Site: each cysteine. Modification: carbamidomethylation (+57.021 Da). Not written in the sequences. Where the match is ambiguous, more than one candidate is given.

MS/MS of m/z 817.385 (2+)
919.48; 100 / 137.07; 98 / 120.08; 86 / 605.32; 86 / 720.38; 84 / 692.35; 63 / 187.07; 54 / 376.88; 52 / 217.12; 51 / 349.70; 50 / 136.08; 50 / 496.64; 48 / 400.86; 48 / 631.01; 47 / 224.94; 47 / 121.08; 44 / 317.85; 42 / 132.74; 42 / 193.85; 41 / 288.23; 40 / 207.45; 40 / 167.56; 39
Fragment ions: 605.32: y4; 692.35: y5 +S; 919.48: y7 +NL; 187.07: b2 +AD; 120.08: imm F
Top candidate: ADAGEDGVNLSPWFR - 0.90
PTMs: none; Formula: C72H104N20O24; Monoisotopic mass: 1632.7532 Da; Share of listed intensity explained: 31%; Bond coverage: 4 of 14; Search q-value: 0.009; Protein's organism: Physcomitrium patens; Stretches of unproven order: A1-D2, A3-V8, N9-L10, P12-R15

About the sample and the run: The sample under study is from Physcomitrium patens. Sample details: material: protonema; treatment: low light; mixed genotypes: wild type background (plastid roGFP2 sensor line) and gr1 knockout. The enzyme used for digestion was trypsin. These are HCD spectra acquired on Q Exactive.